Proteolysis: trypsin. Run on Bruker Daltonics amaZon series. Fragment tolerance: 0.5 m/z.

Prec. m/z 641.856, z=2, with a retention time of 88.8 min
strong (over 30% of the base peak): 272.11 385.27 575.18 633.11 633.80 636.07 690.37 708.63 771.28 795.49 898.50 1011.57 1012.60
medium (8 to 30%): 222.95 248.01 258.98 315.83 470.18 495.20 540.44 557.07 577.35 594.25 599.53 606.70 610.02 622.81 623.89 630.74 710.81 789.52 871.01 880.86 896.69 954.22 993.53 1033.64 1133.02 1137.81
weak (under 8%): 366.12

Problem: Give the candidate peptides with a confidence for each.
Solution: AGEETSPLLIPR [0.99]

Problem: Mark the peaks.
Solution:
- y2+, 272.11
- y3+, 385.27
- b5-H2O+, 470.18
- b6+, 575.18
- y11++, 606.70
- precursor-H2O++, 633.11
- precursor-NH3++, 633.80
- y6+, 708.63
- y7+, 795.49
- y8+, 896.69
- b9+, 898.50
- b10-H2O+, 993.53
- b10+, 1011.57

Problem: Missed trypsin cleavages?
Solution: No missed sites.

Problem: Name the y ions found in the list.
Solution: y2, y3, y6, y7, y8 and y11.